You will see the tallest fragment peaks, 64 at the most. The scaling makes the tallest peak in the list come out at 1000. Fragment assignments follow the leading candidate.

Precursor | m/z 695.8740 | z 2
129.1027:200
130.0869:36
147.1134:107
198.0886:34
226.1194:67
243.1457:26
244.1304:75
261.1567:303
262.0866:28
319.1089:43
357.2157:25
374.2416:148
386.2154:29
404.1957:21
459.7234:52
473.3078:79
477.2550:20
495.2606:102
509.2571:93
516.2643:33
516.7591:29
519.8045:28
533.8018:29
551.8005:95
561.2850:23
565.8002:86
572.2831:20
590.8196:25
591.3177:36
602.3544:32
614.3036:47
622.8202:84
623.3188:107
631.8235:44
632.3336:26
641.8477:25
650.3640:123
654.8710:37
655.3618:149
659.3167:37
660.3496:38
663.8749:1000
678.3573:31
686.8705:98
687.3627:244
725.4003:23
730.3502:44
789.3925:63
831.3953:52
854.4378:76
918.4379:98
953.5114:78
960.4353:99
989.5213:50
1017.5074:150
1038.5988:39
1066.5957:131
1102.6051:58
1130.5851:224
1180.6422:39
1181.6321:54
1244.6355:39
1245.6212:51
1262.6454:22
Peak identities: 129.10 y1-H2O, 130.09 y1-NH3, 147.11 y1, 243.15 y2-H2O, 244.13 y2-NH3, 261.16 y2, 357.22 y3-NH3, 374.24 y3, 459.72 b7²⁺, 473.31 y4, 509.26 b8²⁺, 561.29 b4, 565.80 b9²⁺, 602.35 y5, 614.30 b10-NH3²⁺, 622.82 b10²⁺, 623.32 b10²⁺ iso1, 660.35 b5, 663.87 p-CH4SO²⁺, 686.87 p-H2O²⁺, 687.36 p-NH3²⁺, 725.40 b6-CH4SO, 789.39 b6, 854.44 b7-CH4SO, 918.44 b7, 953.51 b8-CH4SO, 1017.51 b8, 1066.60 b9-CH4SO, 1130.59 b9, 1180.64 b10-CH4SO, 1244.64 b10
Peptide call: M(+15.99)REKVEEVLNK (prob. 0.99)
Modifications: oxidation on M1 | Elemental formula: C58H103N17O20S | Monoisotopic mass: 1389.7286 Da | Mass error: +3.5 ppm | Bond coverage: 7 of 10 | Protein match: NifU-like domain-containing protein (SAMN02745219_02344, A0A1M6IIW1) | Position in protein: 1-11 | Measured neutral mass: 1389.733 Da

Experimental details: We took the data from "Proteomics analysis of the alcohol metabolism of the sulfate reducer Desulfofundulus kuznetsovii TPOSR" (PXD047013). The analysed material came from Desulfofundulus sp. TPOSR. Recorded for this sample: strain: TPOSR (DSM 110707); genome: GCF_011393055.1; material: cells; treatment: lactate (20 mM) as electron donor; time: mid-exponential phase. Proteins were subjected to digestion with trypsin. Instrument: Orbitrap Exploris 480; fragmentation: HCD.